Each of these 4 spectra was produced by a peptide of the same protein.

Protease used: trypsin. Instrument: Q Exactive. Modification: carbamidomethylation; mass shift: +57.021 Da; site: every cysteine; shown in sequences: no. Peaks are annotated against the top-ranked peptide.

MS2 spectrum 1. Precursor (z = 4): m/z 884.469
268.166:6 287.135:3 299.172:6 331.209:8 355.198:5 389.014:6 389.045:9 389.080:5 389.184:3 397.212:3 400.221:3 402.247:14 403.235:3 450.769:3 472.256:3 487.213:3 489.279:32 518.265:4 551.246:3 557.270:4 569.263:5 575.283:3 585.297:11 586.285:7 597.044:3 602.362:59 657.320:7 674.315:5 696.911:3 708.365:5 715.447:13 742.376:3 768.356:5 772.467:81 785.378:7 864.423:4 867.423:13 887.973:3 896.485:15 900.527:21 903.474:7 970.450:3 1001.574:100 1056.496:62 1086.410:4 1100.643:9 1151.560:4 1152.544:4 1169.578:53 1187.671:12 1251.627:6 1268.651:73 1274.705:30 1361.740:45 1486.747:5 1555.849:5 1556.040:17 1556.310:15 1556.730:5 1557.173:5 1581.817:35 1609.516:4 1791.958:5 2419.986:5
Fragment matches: 331.21 -> y(3) +VGR, 402.25 -> y(4) +A, 489.28 -> y(5) +S, 602.36 -> y(6) +I, 715.45 -> y(7) +I, 772.47 -> y(8) +G, 900.53 -> y(9) +Q, 450.77 -> y(9)++, 1001.57 -> y(10) +T, 1100.64 -> y(11) +V, 1187.67 -> y(12) +S, 1274.71 -> y(13) +S, 1361.74 -> y(14) +S, 1581.82 -> y(16) +GY, 1791.96 -> y(18) +PL, 896.49 -> y(18)++, 487.21 -> b(5), 586.29 -> b(6) +V, 657.32 -> b(7) +A, 785.38 -> b(8) +Q, 1056.50 -> b(11) +VGD, 1169.58 -> b(12) +I, 1268.65 -> b(13) +V, 1486.75 -> b(15) +FA, 472.26 -> y(5)-NH3, 887.97 -> y(18)-NH3++, 569.26 -> b(6)-NH3, 768.36 -> b(8)-NH3, 867.42 -> b(9)-NH3, 1151.56 -> b(12)-H2O, 1152.54 -> b(12)-NH3, 1251.63 -> b(13)-NH3, 268.17 -> PLG internal, 287.14 -> TQG internal, 299.17 -> VAQ internal, 355.20 -> IGSP internal, 400.22 -> TQGI internal, 518.27 -> PLGYS internal
Call: LGNSDVAQVGDIVFAIGSPLGYSSSVTQGIISAVGR - 99%

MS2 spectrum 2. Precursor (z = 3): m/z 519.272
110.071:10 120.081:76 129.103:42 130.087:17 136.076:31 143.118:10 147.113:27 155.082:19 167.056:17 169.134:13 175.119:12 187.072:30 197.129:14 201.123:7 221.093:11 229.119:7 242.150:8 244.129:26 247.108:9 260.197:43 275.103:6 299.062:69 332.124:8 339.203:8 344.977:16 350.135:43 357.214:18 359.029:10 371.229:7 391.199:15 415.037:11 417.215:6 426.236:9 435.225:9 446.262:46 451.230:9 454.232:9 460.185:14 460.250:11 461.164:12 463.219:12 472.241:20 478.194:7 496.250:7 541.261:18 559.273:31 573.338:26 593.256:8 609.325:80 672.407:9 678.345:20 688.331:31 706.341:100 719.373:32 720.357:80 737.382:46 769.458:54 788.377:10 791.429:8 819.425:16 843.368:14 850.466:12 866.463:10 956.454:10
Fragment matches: 147.11 -> y(1) +K, 260.20 -> y(2) +I, 446.26 -> y(4) +GE, 609.33 -> y(5) +Y, 737.38 -> y(6) +Q, 850.47 -> y(7) +I, 244.13 -> b(2) +KD, 357.21 -> b(3) +I, 472.24 -> b(4) +D, 559.27 -> b(5) +S, 706.34 -> b(6) +F, 819.43 -> b(7) +I, 129.10 -> y(1)-H2O, 130.09 -> y(1)-NH3, 371.23 -> y(3)-H2O, 719.37 -> y(6)-H2O, 720.36 -> y(6)-NH3, 339.20 -> b(3)-H2O, 454.23 -> b(4)-H2O, 541.26 -> b(5)-H2O, 688.33 -> b(6)-H2O, 678.35 -> a(6), 791.43 -> a(7), 187.07 -> GE internal, 201.12 -> DI-CO internal, 221.09 -> YG internal, 229.12 -> DI internal, 242.15 -> IQ internal, 332.12 -> DSF-H2O internal, 350.14 -> DSF internal, 463.22 -> IDSF internal, 478.19 -> QYGE internal, 120.08 -> immonium F, 136.08 -> immonium Y
Call: KDIDSFIQYGEIK - 99%

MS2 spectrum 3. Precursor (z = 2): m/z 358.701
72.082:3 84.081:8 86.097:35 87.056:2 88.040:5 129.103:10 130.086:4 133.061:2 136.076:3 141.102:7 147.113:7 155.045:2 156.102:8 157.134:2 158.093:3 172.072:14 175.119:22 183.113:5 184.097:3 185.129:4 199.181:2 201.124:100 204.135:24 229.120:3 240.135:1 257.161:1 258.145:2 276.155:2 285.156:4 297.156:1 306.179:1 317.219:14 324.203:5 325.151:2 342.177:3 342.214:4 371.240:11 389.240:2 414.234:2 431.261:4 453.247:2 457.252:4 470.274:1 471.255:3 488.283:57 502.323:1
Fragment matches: 147.11 -> y(1) +K, 204.14 -> y(2) +G, 317.22 -> y(3) +L, 431.26 -> y(4) +N, 488.28 -> y(5) +G, 229.12 -> b(2) +DI, 129.10 -> y(1)-H2O, 130.09 -> y(1)-NH3, 414.23 -> y(4)-NH3, 471.26 -> y(5)-NH3, 88.04 -> a(1), 201.12 -> a(2), 258.15 -> a(3), 172.07 -> GN internal, 285.16 -> IGN internal, 342.18 -> GNLG internal, 84.08 -> immonium K-NH3, 86.10 -> immonium L/I, 87.06 -> immonium N
Call: DIGNLGK - 99%

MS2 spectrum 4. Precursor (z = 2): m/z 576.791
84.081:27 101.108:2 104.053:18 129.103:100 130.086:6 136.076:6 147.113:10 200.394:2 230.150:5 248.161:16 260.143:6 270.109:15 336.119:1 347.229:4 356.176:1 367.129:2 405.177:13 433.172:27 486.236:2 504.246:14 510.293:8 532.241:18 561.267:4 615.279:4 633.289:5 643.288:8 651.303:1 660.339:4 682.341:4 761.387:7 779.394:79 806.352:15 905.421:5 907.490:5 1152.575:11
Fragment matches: 147.11 -> y(1) +K, 248.16 -> y(2) +T, 347.23 -> y(3) +V, 510.29 -> y(4) +Y, 682.34 -> y(6) +GD, 779.39 -> y(7) +P, 907.49 -> y(8) +K, 643.29 -> b(7), 806.35 -> b(8) +Y, 905.42 -> b(9) +V, 129.10 -> y(1)-H2O, 130.09 -> y(1)-NH3, 230.15 -> y(2)-H2O, 761.39 -> y(7)-H2O, 356.18 -> b(4)-H2O, 1152.58 -> prec, 260.14 -> MK internal, 270.11 -> PGD internal, 336.12 -> GDY internal, 433.17 -> PGDY internal, 532.24 -> PGDYV internal, 633.29 -> PGDYVT internal, 84.08 -> immonium K-NH3, 101.11 -> immonium K, 104.05 -> immonium M, 136.08 -> immonium Y
Call: GGMKPGDYVTK - 99%

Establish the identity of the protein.
Do family serine endopeptidase (FUT82_02860, A0A0B7GXS8, Treponema phagedenis).

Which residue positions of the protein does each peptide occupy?
LGNSDVAQVGDIVFAIGSPLGYSSSVTQGIISAVGR (191-226), KDIDSFIQYGEIK (288-300), GGMKPGDYVTK (342-352), DIGNLGK (367-373).

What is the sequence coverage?
67 of 501 residues covered (13%).